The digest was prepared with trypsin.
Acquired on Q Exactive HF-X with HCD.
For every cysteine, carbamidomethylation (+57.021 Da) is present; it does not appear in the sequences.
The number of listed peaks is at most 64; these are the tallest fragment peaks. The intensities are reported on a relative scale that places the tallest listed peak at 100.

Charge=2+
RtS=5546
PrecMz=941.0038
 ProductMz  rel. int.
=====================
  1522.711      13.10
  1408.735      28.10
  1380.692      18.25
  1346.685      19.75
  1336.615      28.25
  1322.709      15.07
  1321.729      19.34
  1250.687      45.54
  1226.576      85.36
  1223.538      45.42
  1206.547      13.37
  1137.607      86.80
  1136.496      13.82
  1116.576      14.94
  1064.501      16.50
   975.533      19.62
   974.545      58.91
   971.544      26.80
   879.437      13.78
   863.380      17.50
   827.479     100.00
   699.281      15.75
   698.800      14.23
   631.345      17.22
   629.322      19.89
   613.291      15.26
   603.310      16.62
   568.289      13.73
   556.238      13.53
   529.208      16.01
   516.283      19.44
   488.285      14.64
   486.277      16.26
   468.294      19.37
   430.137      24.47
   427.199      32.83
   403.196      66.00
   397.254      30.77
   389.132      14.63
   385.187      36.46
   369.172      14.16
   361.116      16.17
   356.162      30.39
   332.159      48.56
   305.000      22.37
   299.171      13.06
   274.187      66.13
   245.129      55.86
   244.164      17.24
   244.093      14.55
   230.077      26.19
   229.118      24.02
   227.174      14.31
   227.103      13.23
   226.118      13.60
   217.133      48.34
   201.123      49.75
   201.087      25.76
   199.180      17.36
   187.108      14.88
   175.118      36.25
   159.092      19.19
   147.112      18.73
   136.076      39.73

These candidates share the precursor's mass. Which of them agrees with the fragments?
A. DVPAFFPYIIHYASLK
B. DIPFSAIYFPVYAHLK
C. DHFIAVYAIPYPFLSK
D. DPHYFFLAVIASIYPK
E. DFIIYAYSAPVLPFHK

The answer is B.

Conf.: almost certain, 99%
Peak assignments:
* 136.076 = Imm-Y
* 147.112 = y1
* 201.123 = a2
* 229.118 = b2
* 332.159 = int PFS
* 397.254 = y3
* 403.196 = int PFSA
* 468.294 = y4
* 516.283 = int PFSAI
* 568.289 = int PVYAH
* 613.291 = b6-H2O
* 631.345 = y5
* 827.479 = y7
* 974.545 = y8
* 1137.607 = y9
* 1250.687 = y10
* 1321.729 = y11
* 1408.735 = y12